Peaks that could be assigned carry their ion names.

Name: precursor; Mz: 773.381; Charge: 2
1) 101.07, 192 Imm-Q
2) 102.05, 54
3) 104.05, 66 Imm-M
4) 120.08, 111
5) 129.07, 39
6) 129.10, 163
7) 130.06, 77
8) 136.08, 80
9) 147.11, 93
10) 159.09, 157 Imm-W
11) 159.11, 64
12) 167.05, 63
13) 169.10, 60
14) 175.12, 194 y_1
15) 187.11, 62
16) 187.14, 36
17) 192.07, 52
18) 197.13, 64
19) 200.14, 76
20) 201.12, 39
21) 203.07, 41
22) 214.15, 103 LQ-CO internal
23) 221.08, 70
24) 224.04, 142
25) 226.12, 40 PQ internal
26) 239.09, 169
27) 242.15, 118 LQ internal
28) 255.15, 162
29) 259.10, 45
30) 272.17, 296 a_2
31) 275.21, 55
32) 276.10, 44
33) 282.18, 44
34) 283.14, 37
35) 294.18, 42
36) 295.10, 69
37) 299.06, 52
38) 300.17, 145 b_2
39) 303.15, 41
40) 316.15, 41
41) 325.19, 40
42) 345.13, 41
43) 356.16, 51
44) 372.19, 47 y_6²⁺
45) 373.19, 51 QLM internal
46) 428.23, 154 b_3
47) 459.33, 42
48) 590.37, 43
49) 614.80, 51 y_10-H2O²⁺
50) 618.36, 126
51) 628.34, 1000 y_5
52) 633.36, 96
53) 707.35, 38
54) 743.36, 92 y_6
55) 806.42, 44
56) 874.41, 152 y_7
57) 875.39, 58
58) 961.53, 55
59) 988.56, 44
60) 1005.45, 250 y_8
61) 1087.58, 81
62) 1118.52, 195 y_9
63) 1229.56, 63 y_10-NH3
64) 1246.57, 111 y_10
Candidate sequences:
1) WLQLMMDPQLDR | 0.99
PTMs: none
Chemical formula: C68H108N18O19S2
Calculated monoisotopic mass: 1544.7480 Da
Share of listed intensity explained: 54%
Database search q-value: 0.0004
Observed mass: 1544.747 Da

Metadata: The protease here was trypsin. Spectra were acquired on Q Exactive HF.